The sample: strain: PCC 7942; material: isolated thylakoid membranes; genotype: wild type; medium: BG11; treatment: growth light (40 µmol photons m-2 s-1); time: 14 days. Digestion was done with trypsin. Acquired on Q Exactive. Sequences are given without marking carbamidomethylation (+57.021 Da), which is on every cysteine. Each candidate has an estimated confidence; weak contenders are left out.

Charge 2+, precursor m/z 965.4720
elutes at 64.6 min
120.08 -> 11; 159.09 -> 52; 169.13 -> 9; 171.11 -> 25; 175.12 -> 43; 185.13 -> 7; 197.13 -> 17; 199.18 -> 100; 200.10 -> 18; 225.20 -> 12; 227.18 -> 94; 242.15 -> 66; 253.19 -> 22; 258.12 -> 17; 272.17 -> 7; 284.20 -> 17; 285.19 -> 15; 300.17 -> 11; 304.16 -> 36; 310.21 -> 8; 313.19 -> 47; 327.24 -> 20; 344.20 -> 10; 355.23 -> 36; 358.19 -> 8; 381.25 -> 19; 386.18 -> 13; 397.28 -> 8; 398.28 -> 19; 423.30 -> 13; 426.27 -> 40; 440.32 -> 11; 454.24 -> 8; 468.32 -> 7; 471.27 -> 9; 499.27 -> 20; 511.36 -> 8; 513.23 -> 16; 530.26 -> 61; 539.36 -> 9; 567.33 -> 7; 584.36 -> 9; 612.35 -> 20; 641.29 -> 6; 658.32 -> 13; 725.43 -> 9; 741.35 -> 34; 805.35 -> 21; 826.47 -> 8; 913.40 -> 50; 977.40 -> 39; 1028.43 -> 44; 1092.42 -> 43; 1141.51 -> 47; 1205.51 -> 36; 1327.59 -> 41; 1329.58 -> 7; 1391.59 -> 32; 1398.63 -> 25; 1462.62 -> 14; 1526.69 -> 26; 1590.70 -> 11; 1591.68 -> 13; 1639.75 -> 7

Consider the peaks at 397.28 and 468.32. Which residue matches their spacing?
Gap of 71.04 observed, consistent with residue mass 71.04 for alanine (A).

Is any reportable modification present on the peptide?
Yep: oxidation on M12.

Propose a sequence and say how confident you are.
LLIGAAWLDGDM[+15.9949]QPEER 0.99

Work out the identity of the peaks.
m/z 159.09: Imm-W
m/z 171.11: int. IG
m/z 175.12: y1
m/z 199.18: a2
m/z 200.10: int. GAA
m/z 227.18: b2
m/z 242.15: int. IGA
m/z 258.12: int. AW
m/z 272.17: int. WL-CO
m/z 284.20: int. LIG
m/z 300.17: int. WL
m/z 304.16: y2
m/z 313.19: int. IGAA
m/z 355.23: int. LIGA
m/z 386.18: int. GAAW
m/z 397.28: b4
m/z 440.32: a5
m/z 468.32: b5
m/z 511.36: a6
m/z 513.23: y4-NH3
m/z 530.26: y4
m/z 539.36: b6
m/z 641.29: y5-NH3
m/z 658.32: y5
m/z 725.43: b7
m/z 741.35: y6-CH4SO
m/z 805.35: y6
m/z 913.40: y8-CH4SO
m/z 977.40: y8
m/z 1028.43: y9-CH4SO
m/z 1092.42: y9
m/z 1141.51: y10-CH4SO
m/z 1205.51: y10
m/z 1327.59: y11-CH4SO
m/z 1391.59: y11
m/z 1398.63: y12-CH4SO
m/z 1462.62: y12
m/z 1526.69: y14-CH4SO

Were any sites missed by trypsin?
No, none.

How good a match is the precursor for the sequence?
Computed m/z 965.4724, giving -0.4 ppm error.